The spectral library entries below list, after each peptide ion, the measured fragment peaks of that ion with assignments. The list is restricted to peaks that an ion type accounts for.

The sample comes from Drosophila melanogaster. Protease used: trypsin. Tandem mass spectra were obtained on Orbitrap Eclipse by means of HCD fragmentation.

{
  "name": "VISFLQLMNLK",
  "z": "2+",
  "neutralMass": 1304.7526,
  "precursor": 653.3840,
  "m_z": [120.081,129.102,147.113,185.165,201.123,207.113,213.160,235.108,242.150,282.182,300.192,348.191,374.240,476.250,505.280,618.364,729.397,746.422,859.505,1006.573,1093.605],
  "i": [28,22,8,94,8,14,31,13,10,13,10,12,14,8,19,23,12,28,32,17,100],
  "assignment": ["immonium F","y1-H2O","y1","a2","int. IS","int. SF-CO","b2","int. SF","int. LQ","b3-H2O","b3","int. ISF","y3","int. SFLQ","y4","y5","y6-NH3","y6","y7","y8","y9"]
}
Estimated confidence: 99%

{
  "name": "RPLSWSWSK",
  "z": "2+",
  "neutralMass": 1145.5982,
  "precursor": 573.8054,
  "m_z": [129.102,130.086,147.112,159.091,216.134,234.144,564.799,640.356,709.376,727.387,885.471,913.466,972.502,990.502,1000.498],
  "i": [100,41,58,61,20,79,28,21,18,86,62,71,36,20,41],
  "assignment": ["y1-H2O","y1-NH3","y1","immonium W","y2-H2O","y2","prec-H2O²⁺","b5","b6-H2O","b6","a7","b7","a8","y8","b8"]
}
Estimated confidence: 99%